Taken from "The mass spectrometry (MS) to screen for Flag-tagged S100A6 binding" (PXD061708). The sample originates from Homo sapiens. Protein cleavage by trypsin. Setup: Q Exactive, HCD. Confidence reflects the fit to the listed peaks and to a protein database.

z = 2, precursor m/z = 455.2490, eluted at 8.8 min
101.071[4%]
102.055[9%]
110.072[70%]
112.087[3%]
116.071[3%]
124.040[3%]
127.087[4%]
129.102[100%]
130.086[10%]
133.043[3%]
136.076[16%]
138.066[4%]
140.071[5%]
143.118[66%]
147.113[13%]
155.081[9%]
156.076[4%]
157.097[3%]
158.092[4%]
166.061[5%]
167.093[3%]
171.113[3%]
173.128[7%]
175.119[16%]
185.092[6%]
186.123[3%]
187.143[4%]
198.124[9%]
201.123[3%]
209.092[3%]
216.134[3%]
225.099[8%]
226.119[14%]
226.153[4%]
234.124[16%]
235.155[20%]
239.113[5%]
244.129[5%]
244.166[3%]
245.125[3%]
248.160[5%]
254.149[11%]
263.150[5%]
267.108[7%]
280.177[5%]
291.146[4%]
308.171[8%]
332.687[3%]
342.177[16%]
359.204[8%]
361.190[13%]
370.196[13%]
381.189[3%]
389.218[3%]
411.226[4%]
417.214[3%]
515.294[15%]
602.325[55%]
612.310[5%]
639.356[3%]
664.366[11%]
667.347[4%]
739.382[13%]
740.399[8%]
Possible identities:
1) (+57.02)-LHSGVPSR (prob. 0.85)
Mods: carbamidomethylation on the N-terminus
Formula: C38H64N14O12
Calculated monoisotopic mass: 908.4828 Da
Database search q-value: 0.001
Residues whose order the peaks leave open: G4-V5, P6-S7
Interpreted peaks: 110.072 immonium H, 112.087 immonium R-17, 129.102 internal-GV-28, 143.118 a1, 157.097 internal-GV, 158.092 y1-17, 171.113 b1, 175.119 y1, 185.092 internal-PS, 225.099 internal-HS, 226.119 internal-SGV-18, 244.129 internal-SGV, 245.125 y2-17, 254.149 internal-GVP, 280.177 a2, 308.171 b2, 342.177 y3-17, 359.204 y3, 361.190 y7-18^2+, 370.196 y7^2+, 381.189 internal-HSGV, 515.294 y5, 602.325 y6, 739.382 y7